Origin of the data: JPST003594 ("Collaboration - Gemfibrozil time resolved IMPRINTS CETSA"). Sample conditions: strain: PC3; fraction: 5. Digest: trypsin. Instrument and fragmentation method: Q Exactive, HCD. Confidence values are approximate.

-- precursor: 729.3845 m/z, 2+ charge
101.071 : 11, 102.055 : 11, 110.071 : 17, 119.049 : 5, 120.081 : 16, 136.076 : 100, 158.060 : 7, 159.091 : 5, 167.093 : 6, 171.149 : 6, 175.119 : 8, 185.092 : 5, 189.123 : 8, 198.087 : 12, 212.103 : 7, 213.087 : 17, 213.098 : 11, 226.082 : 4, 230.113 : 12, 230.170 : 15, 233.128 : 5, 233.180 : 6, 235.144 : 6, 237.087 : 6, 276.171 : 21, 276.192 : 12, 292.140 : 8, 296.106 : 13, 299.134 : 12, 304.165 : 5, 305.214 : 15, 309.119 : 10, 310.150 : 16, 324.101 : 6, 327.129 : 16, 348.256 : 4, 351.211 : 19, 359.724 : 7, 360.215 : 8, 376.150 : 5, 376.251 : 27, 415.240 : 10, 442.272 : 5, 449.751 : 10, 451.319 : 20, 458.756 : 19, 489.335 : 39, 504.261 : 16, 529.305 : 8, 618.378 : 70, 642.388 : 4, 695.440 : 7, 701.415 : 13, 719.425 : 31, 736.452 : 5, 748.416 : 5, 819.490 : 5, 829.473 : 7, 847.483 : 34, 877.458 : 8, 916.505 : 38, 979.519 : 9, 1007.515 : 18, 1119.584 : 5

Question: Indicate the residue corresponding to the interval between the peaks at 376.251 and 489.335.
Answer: Measured gap 113.084 versus residue mass 113.084: a match to leucine or isoleucine (L/I).

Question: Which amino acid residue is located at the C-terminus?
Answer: Alanine, symbol A.

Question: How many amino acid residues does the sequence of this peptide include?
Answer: It has 10 residues.

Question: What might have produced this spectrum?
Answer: (+304.21)-AIETQC(+57.02)YVVA
Reliability: 99%

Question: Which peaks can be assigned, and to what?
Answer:
101.07,imm. Q
102.06,imm. E
136.08,imm. Y
189.12,y2
305.21,whole tag
348.26,a1
376.25,b1
489.34,b2
618.38,b3
701.42,b4-H2O
719.43,b4
819.49,a5
829.47,b5-H2O
847.48,b5
979.52,a6
1007.52,b6